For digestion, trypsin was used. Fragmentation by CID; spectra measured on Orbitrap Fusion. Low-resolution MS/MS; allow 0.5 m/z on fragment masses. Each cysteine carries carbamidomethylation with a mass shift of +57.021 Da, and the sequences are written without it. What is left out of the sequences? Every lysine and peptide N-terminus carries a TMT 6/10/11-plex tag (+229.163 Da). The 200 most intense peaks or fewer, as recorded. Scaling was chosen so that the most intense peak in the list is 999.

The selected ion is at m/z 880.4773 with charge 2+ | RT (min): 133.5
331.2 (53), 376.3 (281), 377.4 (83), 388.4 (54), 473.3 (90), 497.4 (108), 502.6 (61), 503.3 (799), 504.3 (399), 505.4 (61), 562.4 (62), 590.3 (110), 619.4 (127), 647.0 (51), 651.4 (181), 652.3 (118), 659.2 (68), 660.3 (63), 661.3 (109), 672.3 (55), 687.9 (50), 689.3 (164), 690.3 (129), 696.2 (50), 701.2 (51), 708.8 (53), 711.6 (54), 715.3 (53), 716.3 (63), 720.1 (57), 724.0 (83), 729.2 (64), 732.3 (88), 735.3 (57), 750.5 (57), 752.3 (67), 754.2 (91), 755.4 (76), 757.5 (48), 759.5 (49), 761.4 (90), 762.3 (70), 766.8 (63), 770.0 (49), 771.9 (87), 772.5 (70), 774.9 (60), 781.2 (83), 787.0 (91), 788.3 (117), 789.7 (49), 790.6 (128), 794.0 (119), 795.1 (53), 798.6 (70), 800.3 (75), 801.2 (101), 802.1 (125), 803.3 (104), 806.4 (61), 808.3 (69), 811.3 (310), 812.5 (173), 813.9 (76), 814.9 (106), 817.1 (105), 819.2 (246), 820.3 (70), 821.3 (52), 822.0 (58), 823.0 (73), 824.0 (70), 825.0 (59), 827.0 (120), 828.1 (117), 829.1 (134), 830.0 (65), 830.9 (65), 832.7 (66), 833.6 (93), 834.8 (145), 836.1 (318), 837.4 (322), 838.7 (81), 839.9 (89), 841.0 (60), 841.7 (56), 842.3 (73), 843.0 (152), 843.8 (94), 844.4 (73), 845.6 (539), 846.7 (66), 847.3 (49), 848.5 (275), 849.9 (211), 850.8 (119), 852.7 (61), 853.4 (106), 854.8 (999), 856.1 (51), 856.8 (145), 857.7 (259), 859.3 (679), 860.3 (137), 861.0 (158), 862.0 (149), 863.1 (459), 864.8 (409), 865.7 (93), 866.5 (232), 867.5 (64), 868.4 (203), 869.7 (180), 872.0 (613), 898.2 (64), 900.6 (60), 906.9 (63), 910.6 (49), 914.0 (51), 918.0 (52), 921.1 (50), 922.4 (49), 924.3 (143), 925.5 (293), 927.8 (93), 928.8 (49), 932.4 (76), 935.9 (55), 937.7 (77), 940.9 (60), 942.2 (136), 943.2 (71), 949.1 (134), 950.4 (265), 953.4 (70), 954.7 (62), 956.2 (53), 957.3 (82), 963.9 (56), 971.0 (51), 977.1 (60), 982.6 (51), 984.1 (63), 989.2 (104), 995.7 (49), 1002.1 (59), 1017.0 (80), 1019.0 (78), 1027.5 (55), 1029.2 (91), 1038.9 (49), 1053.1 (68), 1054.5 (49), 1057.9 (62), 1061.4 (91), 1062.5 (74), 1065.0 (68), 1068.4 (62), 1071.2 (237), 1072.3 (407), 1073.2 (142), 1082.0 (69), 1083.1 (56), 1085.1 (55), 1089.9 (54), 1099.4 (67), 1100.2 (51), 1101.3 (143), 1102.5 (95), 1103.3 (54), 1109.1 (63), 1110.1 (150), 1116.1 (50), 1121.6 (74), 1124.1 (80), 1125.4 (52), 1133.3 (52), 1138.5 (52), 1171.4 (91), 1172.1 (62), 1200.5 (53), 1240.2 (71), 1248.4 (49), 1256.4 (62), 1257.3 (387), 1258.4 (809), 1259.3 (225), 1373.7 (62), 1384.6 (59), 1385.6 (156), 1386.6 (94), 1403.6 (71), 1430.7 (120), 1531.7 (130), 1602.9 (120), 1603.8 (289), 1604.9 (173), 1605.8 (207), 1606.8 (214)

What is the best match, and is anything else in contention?
TGDSVFLCFQK
Chance of being right: 99%

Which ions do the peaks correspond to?
331.2 is b(1) | 376.3 is y(1) | 377.4 is y(1) isotope | 503.3 is b(3) | 590.3 is b(4) | 651.4 is y(3) | 689.3 is b(5) | 811.3 is y(4) | 812.5 is y(4) isotope | 836.1 is b(6) | 924.3 is y(5) | 1256.4 is b(9) | 1257.3 is y(8) | 1384.6 is b(10)

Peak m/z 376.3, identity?
Peak at m/z 376.3, assigned y(1): the last residue (K), charge 1+.

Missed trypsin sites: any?
No.

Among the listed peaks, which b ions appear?
b1, b3, b4, b5, b6, b9 and b10.